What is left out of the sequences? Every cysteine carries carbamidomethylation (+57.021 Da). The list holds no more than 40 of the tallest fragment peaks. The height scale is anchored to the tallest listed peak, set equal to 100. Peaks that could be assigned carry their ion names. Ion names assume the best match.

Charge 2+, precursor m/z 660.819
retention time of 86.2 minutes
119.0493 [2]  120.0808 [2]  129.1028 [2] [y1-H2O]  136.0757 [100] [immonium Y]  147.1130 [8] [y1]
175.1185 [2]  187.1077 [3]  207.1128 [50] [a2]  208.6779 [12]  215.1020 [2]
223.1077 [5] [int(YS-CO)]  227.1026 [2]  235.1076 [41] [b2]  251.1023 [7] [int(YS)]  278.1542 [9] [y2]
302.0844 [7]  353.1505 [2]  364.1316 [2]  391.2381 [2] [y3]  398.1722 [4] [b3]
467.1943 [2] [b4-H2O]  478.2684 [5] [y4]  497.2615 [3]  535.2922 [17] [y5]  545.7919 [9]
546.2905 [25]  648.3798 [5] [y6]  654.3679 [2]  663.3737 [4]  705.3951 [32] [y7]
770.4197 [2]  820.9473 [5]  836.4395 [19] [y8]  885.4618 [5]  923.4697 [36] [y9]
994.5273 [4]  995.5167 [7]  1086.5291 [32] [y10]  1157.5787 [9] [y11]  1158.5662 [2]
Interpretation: YAYSMGIGSIMK
Match confidence: secure, 99%
Mods: none
Elemental formula: C59H93N13O17S2
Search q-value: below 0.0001
From protein: Glucosamine-6-phosphate deaminase (nagB, A0A3S6QMI4)
Precursor neutral mass: 1319.623 Da
Residues whose order the peaks leave open: none

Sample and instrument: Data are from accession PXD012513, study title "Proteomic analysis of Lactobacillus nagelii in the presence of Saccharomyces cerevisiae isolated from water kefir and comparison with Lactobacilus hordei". Sample details: organism: Liquorilactobacillus hordei; strain: TMW 1.1822; material: whole culture cells; treatment: none (single culture); time: 10 hour; medium: water kefir medium. The proteins were cleaved with trypsin. Instrument: Q Exactive HF (fragmentation by HCD).